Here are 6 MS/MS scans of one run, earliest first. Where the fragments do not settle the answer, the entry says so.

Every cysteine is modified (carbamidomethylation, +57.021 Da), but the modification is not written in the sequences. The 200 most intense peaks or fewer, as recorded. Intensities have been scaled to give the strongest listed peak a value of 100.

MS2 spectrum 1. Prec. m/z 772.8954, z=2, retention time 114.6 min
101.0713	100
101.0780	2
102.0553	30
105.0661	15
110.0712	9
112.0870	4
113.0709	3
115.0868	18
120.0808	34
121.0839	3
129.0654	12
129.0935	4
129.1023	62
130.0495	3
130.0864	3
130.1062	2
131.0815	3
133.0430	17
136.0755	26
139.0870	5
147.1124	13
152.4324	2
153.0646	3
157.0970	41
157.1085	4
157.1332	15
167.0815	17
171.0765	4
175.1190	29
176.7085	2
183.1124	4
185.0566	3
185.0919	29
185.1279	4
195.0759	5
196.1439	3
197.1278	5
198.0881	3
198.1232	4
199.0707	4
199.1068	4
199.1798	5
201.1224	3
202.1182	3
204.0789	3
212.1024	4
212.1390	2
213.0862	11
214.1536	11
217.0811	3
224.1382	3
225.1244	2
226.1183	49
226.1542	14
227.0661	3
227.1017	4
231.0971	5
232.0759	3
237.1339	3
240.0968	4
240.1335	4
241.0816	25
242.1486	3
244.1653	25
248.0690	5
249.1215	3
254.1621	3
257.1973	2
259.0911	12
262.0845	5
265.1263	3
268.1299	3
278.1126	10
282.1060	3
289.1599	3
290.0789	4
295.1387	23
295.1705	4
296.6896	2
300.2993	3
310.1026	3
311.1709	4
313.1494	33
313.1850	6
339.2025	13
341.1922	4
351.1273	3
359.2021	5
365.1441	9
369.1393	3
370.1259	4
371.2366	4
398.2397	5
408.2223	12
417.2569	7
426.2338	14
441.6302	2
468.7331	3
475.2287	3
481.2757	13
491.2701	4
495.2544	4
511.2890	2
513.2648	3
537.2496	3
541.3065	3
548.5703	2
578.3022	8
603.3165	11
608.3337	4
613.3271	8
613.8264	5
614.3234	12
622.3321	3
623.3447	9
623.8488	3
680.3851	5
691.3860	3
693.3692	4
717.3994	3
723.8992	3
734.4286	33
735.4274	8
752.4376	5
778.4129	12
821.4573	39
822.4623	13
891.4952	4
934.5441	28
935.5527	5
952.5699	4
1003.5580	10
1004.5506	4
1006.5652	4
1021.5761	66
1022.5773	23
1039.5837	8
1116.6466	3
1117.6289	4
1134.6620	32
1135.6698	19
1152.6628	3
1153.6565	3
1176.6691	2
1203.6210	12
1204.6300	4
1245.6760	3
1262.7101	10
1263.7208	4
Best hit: SPQLSLSPRPAS[Phospho]PK, 0.80; alternatively SPQLSLS[Phospho]PRPASPK, 0.15
Too few site-determining ions to place the modification firmly.
Organism: Homo sapiens
Peak labels for the first candidate:
  101.07 immonium Q
  112.09 immonium R-NH3
  129.10 y1-H2O
  130.09 y1-NH3
  130.11 y1-H2O isotope
  147.11 y1
  157.10 a2
  167.08 b2-H2O
  185.09 b2
  226.15 y2-H2O
  244.17 y2
  295.14 b3-H2O
  313.15 b3
  313.19 y3-H3PO4
  339.20 int PQL
  341.19 int SPR
  398.24 a4
  408.22 b4-H2O
  426.23 b4
  481.28 y5-H3PO4
  495.25 b5-H2O
  511.29 y10-H3PO4^2+
  513.26 b5
  608.33 b6-H2O
  680.39 y13-H3PO4^2+
  723.90 parent-H3PO4^2+
  734.43 y7-H3PO4
  735.43 y7-H3PO4 isotope
  821.46 y8-H3PO4
  822.46 y8-H3PO4 isotope
  934.54 y9-H3PO4
  935.55 y9-H3PO4 isotope
  1021.58 y10-H3PO4
  1022.58 y10-H3PO4 isotope
  1134.66 y11-H3PO4
  1135.67 y11-H3PO4 isotope
  1262.71 y12-H3PO4
  1263.72 y12-H3PO4 isotope

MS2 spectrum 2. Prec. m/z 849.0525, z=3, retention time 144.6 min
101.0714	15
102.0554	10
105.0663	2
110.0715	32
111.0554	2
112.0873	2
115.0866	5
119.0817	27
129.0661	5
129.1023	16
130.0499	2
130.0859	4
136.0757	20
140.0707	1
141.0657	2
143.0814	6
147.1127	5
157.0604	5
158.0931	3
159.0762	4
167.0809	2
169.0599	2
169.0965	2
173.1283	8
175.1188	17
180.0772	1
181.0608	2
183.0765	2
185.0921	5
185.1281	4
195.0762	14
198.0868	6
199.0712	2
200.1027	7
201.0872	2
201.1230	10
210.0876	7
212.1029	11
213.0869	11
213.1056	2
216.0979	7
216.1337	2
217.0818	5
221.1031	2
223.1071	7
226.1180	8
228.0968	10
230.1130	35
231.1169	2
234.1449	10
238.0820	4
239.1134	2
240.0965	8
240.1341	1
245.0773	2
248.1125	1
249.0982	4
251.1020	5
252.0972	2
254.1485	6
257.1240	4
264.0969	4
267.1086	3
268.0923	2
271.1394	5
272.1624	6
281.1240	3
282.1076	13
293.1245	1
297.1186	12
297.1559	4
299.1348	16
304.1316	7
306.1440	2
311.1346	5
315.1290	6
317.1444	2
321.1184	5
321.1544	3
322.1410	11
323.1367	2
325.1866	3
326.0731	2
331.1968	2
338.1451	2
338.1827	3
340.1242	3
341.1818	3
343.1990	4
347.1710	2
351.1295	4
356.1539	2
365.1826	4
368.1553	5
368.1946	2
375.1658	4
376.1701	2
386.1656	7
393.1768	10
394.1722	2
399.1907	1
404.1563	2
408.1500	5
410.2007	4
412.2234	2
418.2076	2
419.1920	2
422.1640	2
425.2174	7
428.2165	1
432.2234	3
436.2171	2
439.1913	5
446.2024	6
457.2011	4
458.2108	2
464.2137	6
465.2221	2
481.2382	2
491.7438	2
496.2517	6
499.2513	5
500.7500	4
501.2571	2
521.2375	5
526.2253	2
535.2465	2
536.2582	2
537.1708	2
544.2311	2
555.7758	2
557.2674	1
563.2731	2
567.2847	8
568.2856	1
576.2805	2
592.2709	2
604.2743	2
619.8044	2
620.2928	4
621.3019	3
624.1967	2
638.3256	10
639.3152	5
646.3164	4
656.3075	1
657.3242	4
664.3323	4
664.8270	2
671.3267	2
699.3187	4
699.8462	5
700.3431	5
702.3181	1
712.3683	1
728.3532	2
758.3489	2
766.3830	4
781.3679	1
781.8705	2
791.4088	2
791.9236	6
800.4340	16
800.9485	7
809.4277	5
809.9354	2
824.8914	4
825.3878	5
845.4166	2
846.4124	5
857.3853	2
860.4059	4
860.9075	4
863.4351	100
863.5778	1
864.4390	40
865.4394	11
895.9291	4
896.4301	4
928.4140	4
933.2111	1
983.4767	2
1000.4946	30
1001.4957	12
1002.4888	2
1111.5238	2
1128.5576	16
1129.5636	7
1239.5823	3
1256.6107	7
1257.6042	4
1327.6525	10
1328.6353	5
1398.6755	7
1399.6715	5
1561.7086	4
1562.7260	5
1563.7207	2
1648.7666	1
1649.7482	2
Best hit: TQSSAS[Phospho]LAASYAAQQHPQAAASYR, 0.50; alternatively TQS[Phospho]SASLAASYAAQQHPQAAASYR, 0.30; alternatively TQSS[Phospho]ASLAASYAAQQHPQAAASYR, 0.20
Too few site-determining ions to place the modification firmly.
Organism: Homo sapiens
Peak labels for the first candidate:
  101.07 immonium Q
  110.07 immonium H
  112.09 immonium R-NH3
  115.09 int AA-CO
  136.08 immonium Y
  141.07 int SA-H2O
  143.08 int AA
  158.09 y1-NH3
  159.08 int SA
  175.12 y1
  185.13 int LA
  198.09 int QS-H2O
  200.10 int AQ
  212.10 b2-H2O
  213.09 b2-NH3
  213.11 b2-H2O isotope
  216.10 int QS
  223.11 int SY-CO
  226.12 int PQ
  230.11 b2
  231.12 b2 isotope
  251.10 int SY
  257.12 int QQ
  271.14 int AAQ
  297.16 int PQA
  299.13 b3-H2O
  306.14 int YAA
  317.14 b3
  321.15 y2-NH3
  322.14 int ASY
  326.07 int SAS[Phospho]
  338.18 y2
  343.20 int LAAS
  368.19 int PQAA
  386.17 b4-H2O
  393.18 int AASY
  425.22 y3
  432.22 y8^2+
  457.20 b5-H2O
  465.22 int AQQH
  491.74 y9-H2O^2+
  496.25 y4
  500.75 y9^2+
  544.23 b6-H3PO4
  555.78 y10-H2O^2+
  567.28 y5
  568.29 y5 isotope
  619.80 y11-H2O^2+
  620.29 y11-NH3^2+
  624.20 b6-H2O
  638.33 y6
  657.32 b7-H3PO4
  664.33 y12^2+
  699.85 y13^2+
  700.34 y13^2+ isotope
  728.35 b8-H3PO4
  766.38 y7
  824.89 y15^2+
  825.39 y15^2+ isotope
  845.42 y8-H2O
  846.41 y8-NH3
  860.41 y16^2+
  860.91 y16^2+ isotope
  863.44 y8
  864.44 y8 isotope
  865.44 y8 2nd isotope
  895.93 y17^2+
  896.43 y17^2+ isotope
  983.48 y9-NH3
  1000.49 y9
  1001.50 y9 isotope
  1111.52 y10-NH3
  1128.56 y10
  1129.56 y10 isotope
  1239.58 y11-NH3
  1256.61 y11
  1257.60 y11 isotope
  1327.65 y12
  1398.68 y13
  1399.67 y13 isotope
  1648.77 y15

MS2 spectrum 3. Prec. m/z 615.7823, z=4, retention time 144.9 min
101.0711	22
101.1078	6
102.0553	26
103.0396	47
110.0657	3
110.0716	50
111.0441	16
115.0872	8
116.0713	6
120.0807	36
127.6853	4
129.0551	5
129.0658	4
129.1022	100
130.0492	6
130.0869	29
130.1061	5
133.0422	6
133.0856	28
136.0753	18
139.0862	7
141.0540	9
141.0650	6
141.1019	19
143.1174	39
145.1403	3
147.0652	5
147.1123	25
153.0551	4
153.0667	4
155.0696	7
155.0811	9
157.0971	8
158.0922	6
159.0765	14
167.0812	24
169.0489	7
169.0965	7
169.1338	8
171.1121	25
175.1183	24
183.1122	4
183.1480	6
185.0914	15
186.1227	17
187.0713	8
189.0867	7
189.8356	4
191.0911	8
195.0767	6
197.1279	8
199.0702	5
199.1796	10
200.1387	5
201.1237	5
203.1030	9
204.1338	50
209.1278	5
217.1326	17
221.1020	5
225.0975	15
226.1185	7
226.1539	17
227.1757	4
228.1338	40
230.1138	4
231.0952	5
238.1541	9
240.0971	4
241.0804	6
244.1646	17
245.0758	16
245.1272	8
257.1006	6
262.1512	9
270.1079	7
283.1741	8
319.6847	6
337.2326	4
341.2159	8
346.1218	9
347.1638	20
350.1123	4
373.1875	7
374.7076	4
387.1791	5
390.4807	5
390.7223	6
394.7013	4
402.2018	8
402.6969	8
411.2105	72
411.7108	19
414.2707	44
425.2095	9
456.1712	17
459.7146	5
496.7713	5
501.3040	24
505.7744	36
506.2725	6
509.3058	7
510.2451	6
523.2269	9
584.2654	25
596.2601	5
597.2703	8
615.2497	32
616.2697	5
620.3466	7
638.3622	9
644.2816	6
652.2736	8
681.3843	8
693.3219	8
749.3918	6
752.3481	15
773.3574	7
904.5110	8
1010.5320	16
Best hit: KPGDGEVS[Phospho]PSTEDAPFQHSPLGK, 0.95
Organism: Homo sapiens
Peak labels:
  101.07 immonium Q
  101.11 a1
  102.06 immonium E
  110.07 immonium H
  120.08 immonium F
  129.10 y1-H2O
  130.09 y1-NH3
  130.11 y1-H2O isotope
  133.09 b3-H2O^2+
  147.11 y1
  186.12 y2-H2O
  191.09 b4-NH3^2+
  204.13 y2
  209.13 b2-NH3
  226.15 b2
  270.11 int PGD
  283.17 b3
  319.68 y6^2+
  346.12 int TED
  373.19 int PFQ
  374.71 y7-H2O^2+
  414.27 y4
  425.21 b9-H3PO4^2+
  456.17 int PGDGE
  496.77 y9-H2O^2+
  501.30 y5
  505.77 y9^2+
  506.27 y9^2+ isotope
  510.25 int PFQH
  584.27 b6
  620.35 y6-H2O
  638.36 y6
  749.39 y7-NH3
  752.35 b8-H3PO4
  1010.53 y9

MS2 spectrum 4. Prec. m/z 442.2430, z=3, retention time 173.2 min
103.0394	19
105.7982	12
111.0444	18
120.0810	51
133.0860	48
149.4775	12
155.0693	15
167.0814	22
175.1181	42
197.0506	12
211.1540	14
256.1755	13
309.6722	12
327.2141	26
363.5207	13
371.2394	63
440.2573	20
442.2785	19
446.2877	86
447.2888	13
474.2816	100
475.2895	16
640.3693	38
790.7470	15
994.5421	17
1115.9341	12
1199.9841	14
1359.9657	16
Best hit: RVAFISLS[Phospho]PVR, 0.90; alternatively RVAFIS[Phospho]LSPVR, 0.10
Too few site-determining ions to place the modification firmly.
Organism: Homo sapiens
Peak labels for the first candidate:
  120.08 b2-NH3^2+
  175.12 y1
  256.18 b2
  327.21 b3
  371.24 y3
  440.26 y4-H3PO4
  446.29 a4
  447.29 a4 isotope
  474.28 b4
  475.29 b4 isotope
  640.37 y6-H3PO4

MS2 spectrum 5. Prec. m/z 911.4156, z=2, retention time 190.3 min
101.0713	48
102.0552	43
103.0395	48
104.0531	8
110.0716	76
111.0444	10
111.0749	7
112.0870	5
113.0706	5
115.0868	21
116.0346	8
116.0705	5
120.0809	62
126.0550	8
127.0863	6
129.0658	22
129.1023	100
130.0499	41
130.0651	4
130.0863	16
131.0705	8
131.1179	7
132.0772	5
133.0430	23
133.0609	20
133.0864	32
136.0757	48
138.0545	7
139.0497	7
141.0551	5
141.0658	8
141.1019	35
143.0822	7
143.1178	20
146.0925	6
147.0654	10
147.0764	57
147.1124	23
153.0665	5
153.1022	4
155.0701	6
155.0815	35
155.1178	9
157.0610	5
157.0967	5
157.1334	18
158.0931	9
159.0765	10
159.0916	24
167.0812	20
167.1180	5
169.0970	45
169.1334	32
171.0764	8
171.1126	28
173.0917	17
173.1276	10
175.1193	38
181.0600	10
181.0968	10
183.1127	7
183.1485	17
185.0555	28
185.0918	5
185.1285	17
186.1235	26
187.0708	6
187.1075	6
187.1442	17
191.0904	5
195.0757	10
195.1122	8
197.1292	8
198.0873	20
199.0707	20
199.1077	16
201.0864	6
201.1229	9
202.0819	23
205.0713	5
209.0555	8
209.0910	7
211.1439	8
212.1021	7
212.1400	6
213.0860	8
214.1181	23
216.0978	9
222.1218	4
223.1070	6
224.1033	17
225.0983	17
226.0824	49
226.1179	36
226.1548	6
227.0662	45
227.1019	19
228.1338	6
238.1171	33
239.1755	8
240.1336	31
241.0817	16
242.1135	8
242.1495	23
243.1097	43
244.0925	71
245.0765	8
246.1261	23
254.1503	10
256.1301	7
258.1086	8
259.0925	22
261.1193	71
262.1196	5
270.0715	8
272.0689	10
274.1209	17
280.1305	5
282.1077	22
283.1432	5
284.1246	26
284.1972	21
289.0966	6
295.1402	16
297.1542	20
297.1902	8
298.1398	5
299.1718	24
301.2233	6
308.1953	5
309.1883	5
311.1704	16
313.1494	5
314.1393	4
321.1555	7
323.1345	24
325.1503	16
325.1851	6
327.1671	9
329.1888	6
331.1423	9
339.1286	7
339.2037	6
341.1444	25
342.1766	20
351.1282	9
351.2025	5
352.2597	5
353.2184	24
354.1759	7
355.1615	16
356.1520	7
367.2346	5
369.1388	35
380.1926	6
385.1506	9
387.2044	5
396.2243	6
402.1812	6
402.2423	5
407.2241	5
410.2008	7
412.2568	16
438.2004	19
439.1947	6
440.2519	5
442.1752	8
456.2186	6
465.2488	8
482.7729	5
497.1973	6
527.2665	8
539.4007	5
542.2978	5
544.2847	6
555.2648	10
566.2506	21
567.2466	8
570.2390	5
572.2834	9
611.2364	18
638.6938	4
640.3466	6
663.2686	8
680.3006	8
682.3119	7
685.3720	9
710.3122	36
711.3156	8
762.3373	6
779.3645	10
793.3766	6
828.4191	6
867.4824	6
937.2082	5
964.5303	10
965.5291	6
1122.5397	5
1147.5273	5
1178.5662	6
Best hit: LGLQCLPS[Phospho]DGVQNVNQ, 0.90
Organism: Homo sapiens
Peak labels:
  101.07 immonium Q
  129.07 y1-H2O
  130.05 y1-NH3
  133.04 immonium C(cam)
  143.12 a2
  147.08 y1
  153.10 b2-H2O
  171.11 b2
  243.11 y2-H2O
  244.09 y2-NH3
  261.12 y2
  262.12 y2 isotope
  284.20 b3
  342.18 y3-H2O
  412.26 b4
  456.22 y4-H2O
  555.26 b5-NH3
  572.28 b5
  685.37 b6

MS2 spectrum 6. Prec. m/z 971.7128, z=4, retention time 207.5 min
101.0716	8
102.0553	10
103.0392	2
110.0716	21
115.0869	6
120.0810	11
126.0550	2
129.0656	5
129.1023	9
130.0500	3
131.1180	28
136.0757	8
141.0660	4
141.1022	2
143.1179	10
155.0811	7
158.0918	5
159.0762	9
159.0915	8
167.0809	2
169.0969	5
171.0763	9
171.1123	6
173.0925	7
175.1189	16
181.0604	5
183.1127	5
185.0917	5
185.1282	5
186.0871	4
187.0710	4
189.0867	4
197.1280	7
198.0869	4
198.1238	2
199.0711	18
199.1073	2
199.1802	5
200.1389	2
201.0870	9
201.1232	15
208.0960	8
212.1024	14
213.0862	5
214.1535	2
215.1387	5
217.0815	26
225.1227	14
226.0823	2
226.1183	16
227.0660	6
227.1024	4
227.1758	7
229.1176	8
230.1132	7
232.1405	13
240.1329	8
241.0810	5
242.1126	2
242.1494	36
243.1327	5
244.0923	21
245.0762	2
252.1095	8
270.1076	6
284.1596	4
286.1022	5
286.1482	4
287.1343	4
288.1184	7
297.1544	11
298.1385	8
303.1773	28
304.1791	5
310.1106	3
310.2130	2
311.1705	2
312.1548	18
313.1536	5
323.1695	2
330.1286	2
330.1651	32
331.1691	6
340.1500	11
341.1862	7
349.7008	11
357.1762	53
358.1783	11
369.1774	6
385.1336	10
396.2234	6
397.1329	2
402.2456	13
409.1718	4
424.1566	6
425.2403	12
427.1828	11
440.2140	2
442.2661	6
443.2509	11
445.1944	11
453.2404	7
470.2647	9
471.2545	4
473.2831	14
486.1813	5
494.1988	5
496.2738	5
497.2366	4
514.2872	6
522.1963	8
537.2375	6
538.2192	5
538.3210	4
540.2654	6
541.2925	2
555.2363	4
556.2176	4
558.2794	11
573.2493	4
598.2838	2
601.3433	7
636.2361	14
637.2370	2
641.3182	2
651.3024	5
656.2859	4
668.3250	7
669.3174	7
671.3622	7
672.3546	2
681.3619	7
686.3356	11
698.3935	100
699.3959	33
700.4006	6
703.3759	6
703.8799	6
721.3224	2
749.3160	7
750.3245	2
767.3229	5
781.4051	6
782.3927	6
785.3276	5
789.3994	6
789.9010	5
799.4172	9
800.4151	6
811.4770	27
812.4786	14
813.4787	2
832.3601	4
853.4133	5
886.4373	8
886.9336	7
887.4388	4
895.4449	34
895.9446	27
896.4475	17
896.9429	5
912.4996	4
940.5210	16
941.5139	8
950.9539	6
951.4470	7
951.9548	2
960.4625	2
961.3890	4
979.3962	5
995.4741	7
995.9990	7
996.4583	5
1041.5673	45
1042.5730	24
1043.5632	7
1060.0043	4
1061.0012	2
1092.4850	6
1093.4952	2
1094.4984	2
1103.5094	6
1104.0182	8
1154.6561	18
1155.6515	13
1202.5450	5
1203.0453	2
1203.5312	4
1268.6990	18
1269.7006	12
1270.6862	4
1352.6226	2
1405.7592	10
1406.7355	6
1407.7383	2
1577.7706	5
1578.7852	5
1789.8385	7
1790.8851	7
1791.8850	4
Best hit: LQDISELLATGAGLS[Phospho]ESEAEPDGDHNITELPQAVAGR, 0.45; alternatively LQDISELLAT[Phospho]GAGLSESEAEPDGDHNITELPQAVAGR, 0.35; alternatively LQDISELLATGAGLSES[Phospho]EAEPDGDHNITELPQAVAGR, 0.15
Too few site-determining ions to place the modification firmly.
Organism: Homo sapiens
Peak labels for the first candidate:
  101.07 immonium Q
  102.06 immonium E
  110.07 immonium H
  129.07 int GA
  141.07 int TG-H2O
  143.12 int GL-CO
  155.08 int AT-H2O
  158.09 y1-NH3
  159.08 int TG
  171.11 int GL
  173.09 int AT
  175.12 y1
  183.11 int IS-H2O
  185.09 int PD-CO
  185.13 int LA
  186.09 int GAG
  189.09 int SE-CO
  197.13 int IT-H2O
  198.12 int PQ-CO
  199.07 int SE-H2O
  199.11 int EP-CO
  199.18 int LL-CO
  201.09 int EA
  201.12 int IS
  212.10 int ATG-H2O
  213.09 int PD
  214.15 a2
  215.14 int IT
  217.08 int SE
  225.12 b2-NH3
  226.12 int PQ
  227.10 int EP
  227.18 int LL
  229.12 int DI
  230.11 int ATG
  232.14 y2
  242.15 b2
  243.13 int EL
  244.09 int QD
  252.11 int HN
  270.11 int PDG
  286.15 y3-NH3
  287.13 int TGAG
  288.12 int SEA
  297.15 int PQA
  298.14 int AEP
  303.18 y3
  304.18 y3 isotope
  312.15 int ISE-H2O
  330.13 int EAE
  330.17 int ISE
  331.17 int ISE isotope
  340.15 b3-NH3
  341.19 y7-NH3^2+
  349.70 y7^2+
  357.18 b3
  358.18 b3 isotope
  385.13 int PDGD
  396.22 int PQAV
  402.25 y4
  424.16 int GDHN
  427.18 int EAEP
  442.27 a4
  443.25 int ISEL
  445.19 int DISE
  470.26 b4
  473.28 y5
  522.20 int PDGDH
  540.27 b5-NH3
  601.34 y6
  636.24 int PDGDHN
  637.24 int PDGDHN isotope
  668.33 b6-H2O
  681.36 y7-NH3
  686.34 b6
  698.39 y7
  699.40 y7 isotope
  700.40 y7 2nd isotope
  703.38 y13^2+
  703.88 y13^2+ isotope
  781.41 b7-H2O
  782.39 b7-NH3
  789.40 y15^2+
  789.90 y15^2+ isotope
  799.42 b7
  800.42 b7 isotope
  811.48 y8
  812.48 y8 isotope
  813.48 y8 2nd isotope
  886.44 y17-H2O^2+
  886.93 y17-H2O^2+ isotope
  887.44 y17-H2O^2+ 2nd isotope
  895.44 y17^2+
  895.94 y17^2+ isotope
  896.45 y17^2+ 2nd isotope
  896.94 y17^2+ 3rd isotope
  912.50 b8
  940.52 y9
  950.95 y18-H2O^2+
  951.45 y18-H2O^2+ isotope
  951.95 y18-H2O^2+ 2nd isotope
  1041.57 y10
  1042.57 y10 isotope
  1060.00 y20^2+
  1154.66 y11
  1155.65 y11 isotope
  1202.55 y23-H3PO4^2+
  1203.05 y23-H3PO4^2+ isotope
  1268.70 y12
  1269.70 y12 isotope
  1405.76 y13

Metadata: The sample was obtained from Homo sapiens. Experimental condition: health: multiple myeloma; strain: MM.1S; extract: phosphopeptide enrichment (Fe3+-IMAC). Proteins were proteolysed with trypsin. Tandem mass spectra were obtained on Q Exactive Plus by means of HCD fragmentation.